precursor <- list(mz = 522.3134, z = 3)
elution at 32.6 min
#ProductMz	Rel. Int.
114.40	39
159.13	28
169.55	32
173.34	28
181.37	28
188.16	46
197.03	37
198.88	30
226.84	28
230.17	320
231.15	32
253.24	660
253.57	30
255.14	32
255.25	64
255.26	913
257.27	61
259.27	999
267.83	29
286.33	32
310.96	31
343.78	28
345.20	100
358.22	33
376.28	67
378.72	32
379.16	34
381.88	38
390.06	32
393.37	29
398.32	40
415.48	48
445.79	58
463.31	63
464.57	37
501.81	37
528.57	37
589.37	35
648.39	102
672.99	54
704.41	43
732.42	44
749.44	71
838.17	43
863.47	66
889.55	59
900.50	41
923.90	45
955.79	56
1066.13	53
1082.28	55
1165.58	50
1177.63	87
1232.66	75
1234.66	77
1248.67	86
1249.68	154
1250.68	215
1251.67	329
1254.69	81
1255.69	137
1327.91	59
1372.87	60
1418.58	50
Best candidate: (+229.16)-DK(+229.16)NTGQSK(+229.16)
Conf.: 0.90
Modified residues: a TMT 6/10/11-plex tag on the N-terminus, a TMT 6/10/11-plex tag on K2 and a TMT 6/10/11-plex tag on K8
Molecular formula: C58[13C]12H120N15[15N]3O21
Monoisotopic mass: 1563.9189 Da
Precursor error: -0.3 ppm
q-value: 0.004
Protein match: Eukaryotic translation initiation factor 3 subunit G (MGAL_10B086930, A0A8B6FYC3)
Location: 402-409
Protein's organism: Mytilus galloprovincialis
Residues the ladder does not order: G5-Q6
Fragment matches: 230.17 cleaved tag, 345.20 b1, 376.28 y1, 463.31 y2, 648.39 y4, 749.44 y5, 863.47 y6

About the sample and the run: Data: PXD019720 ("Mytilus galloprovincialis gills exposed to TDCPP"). The biological material was derived from Mytilus galloprovincialis. Recorded for this sample: run type: fraction series; material: gills; mixed conditions: control, solvent control (acetone) and TDCPP 10 µg/L at 7 and 28 days; extract: high pH reversed-phase peptide fraction; fraction: fraction 5. Proteins were digested with trypsin. Acquisition was done on LTQ Orbitrap Elite.